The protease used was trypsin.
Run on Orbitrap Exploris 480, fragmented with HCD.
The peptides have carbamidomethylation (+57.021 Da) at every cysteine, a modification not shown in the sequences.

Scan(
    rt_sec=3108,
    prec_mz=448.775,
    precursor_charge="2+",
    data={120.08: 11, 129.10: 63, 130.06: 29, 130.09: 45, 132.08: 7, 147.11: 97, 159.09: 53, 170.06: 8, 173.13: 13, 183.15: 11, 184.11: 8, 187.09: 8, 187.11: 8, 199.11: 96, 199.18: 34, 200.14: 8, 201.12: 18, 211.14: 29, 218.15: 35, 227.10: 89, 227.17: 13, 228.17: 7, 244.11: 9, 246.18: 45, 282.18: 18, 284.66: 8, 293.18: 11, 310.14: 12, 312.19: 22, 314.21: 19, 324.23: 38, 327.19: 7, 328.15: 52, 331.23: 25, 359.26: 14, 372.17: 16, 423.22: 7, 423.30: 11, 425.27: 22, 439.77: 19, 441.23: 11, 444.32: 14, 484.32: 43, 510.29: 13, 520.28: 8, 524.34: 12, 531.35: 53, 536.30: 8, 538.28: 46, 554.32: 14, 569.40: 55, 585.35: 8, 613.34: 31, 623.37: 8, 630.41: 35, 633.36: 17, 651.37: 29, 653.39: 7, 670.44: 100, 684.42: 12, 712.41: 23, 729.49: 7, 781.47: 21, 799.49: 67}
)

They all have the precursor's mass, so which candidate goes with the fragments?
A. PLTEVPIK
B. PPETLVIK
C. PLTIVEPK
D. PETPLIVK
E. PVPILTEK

Result: D, PETPLIVK.

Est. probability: 0.99
Peak identities: 129.10 is y1-H2O | 130.09 is y1-NH3 | 147.11 is y1 | 183.15 is internal-PL-CO | 199.11 is a2 | 199.18 is internal-LI-CO | 211.14 is internal-PL | 227.10 is b2 | 227.17 is internal-LI | 228.17 is y2-H2O | 246.18 is y2 | 310.14 is b3-H2O | 312.19 is internal-TPL | 324.23 is internal-PLI | 328.15 is b3 | 359.26 is y3 | 423.30 is internal-PLIV | 425.27 is internal-TPLI | 439.77 is parent-H2O++ | 441.23 is internal-ETPL | 510.29 is a5 | 520.28 is b5-H2O | 538.28 is b5 | 569.40 is y5 | 623.37 is a6 | 633.36 is b6-H2O | 651.37 is b6 | 781.47 is y7-H2O | 799.49 is y7